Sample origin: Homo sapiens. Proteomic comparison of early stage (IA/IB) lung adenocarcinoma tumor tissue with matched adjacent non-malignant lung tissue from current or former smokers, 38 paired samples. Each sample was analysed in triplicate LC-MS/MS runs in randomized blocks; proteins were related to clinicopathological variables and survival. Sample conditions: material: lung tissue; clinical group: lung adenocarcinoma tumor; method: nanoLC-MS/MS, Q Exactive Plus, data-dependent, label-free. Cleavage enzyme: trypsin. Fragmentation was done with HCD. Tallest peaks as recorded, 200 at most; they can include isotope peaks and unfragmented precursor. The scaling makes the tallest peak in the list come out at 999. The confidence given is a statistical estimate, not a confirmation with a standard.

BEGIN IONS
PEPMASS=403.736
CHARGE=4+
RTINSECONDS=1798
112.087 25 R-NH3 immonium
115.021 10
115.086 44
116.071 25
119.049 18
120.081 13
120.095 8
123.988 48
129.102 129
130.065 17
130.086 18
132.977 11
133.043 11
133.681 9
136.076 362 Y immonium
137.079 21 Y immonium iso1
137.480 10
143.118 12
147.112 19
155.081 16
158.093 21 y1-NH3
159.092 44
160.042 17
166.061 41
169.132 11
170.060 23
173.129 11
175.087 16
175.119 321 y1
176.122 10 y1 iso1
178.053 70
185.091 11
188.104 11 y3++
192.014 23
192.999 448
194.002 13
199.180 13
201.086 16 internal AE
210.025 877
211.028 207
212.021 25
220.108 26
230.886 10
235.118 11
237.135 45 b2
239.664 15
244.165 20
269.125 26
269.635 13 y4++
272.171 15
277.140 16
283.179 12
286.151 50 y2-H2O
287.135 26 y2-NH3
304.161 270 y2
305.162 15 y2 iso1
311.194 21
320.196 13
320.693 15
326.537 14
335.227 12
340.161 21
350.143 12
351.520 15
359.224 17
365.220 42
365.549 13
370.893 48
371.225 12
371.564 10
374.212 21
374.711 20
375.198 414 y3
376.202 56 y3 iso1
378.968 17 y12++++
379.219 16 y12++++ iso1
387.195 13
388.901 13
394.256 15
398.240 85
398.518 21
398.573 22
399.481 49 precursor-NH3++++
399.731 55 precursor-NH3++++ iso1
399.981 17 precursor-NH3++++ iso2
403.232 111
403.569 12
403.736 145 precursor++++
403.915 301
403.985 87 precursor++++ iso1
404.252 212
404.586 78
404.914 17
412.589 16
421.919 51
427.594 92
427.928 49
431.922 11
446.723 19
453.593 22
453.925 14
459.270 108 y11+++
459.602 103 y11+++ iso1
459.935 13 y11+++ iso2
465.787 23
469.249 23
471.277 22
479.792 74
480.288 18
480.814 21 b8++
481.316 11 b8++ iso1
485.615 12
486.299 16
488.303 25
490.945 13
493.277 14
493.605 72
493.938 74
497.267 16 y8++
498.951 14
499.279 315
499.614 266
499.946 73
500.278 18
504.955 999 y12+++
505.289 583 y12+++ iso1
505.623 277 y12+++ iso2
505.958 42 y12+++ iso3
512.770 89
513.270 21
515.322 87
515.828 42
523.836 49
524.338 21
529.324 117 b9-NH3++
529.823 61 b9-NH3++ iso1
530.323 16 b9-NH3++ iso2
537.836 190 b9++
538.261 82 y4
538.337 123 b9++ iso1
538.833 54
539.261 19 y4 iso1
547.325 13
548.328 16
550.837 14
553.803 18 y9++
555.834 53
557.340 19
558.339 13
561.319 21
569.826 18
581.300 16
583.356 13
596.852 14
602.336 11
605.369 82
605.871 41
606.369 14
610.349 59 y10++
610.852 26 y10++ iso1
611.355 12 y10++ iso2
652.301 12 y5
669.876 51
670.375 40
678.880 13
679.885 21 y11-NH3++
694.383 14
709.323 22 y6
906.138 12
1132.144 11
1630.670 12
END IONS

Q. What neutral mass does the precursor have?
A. Subtract 1.00728 from the m/z and multiply the result by 4: 1610.915 Da.

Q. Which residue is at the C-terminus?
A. Arginine, i.e. R.

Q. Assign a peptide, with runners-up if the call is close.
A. VHRLLRKGNYAER 99%